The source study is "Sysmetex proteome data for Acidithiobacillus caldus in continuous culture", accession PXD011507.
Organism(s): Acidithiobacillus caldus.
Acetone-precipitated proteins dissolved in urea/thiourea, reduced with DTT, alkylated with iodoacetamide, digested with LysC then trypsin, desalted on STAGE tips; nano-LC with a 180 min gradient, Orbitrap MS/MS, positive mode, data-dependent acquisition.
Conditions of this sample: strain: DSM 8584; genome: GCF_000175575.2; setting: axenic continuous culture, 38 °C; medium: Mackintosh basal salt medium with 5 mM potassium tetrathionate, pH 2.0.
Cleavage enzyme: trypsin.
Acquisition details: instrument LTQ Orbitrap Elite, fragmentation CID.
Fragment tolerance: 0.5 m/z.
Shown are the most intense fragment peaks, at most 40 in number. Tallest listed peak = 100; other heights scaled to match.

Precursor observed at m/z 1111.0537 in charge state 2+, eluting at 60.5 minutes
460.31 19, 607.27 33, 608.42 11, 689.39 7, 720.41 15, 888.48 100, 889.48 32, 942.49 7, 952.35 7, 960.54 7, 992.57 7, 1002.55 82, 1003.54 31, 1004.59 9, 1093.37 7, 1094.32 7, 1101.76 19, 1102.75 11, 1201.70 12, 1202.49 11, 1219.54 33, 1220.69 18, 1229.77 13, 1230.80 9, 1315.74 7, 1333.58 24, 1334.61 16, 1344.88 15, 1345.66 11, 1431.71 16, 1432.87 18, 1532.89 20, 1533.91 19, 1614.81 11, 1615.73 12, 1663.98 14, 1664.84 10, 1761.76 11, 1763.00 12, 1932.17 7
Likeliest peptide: STLQQMTSDQVNPALFAVDR
Certainty: high, 99%
Formula: C94H153N27O33S; Theoretical neutral mass: 2220.0845 Da; Mass error: +3.8 ppm; Bonds covered: 13 of 19; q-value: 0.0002; Order taken from the database: S1-L3, P13-A14, A17-V18, D19-R20
Identified fragments: y4 460.31, y5 607.27, y5 isotope 608.42, b6 689.39, y6 720.41, y8 888.48, y8 isotope 889.48, y17^2+ 960.54, b9 992.57, y9 1002.55, y9 isotope 1003.54, y10 1101.76, y10 isotope 1102.75, b11-H2O 1201.70, b11 1219.54, b11 isotope 1220.69, y11 1229.77, y11 isotope 1230.80, b12-H2O 1315.74, b12 1333.58, b12 isotope 1334.61, y12 1344.88, y13 1431.71, y13 isotope 1432.87, y14 1532.89, y14 isotope 1533.91, b15 1614.81, b15 isotope 1615.73, y15 1663.98, y15 isotope 1664.84, b16 1761.76, b18 1932.17